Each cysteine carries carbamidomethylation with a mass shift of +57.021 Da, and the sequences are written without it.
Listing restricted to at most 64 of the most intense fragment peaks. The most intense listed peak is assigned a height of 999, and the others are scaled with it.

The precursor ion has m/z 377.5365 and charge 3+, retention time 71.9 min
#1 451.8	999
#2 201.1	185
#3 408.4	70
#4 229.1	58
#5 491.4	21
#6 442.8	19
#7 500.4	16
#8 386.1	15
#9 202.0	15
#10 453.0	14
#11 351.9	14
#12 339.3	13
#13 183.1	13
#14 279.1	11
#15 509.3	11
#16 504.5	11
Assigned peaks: a2+ (201.1) | b2+ (229.1) | y7++ (408.4) | y8++ (451.8) | b9-H2O++ (491.4)
Hits:
#1 DLSSRGVHFL - 90%
Modifications: none
Theoretical neutral mass: 1129.5880 Da
Bond coverage: 2 of 9
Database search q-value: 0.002
Protein match: Putative aryl-alcohol dehydrogenase C977.14c (SPAC977.14c, Q9P7U2)
Location: 110-119
Protein's organism: Schizosaccharomyces pombe
Precursor neutral mass: 1129.588 Da

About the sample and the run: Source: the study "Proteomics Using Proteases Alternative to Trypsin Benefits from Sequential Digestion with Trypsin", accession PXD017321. The sample was prepared from Schizosaccharomyces pombe OY26. The sample: strain: oy26; material: whole cell lysate; extract: in-gel digest with AspN. The peptides come from proteins digested with Asp-N. Instrument: LTQ Orbitrap Elite, CID. Expect fragment mass errors of up to 0.5 m/z.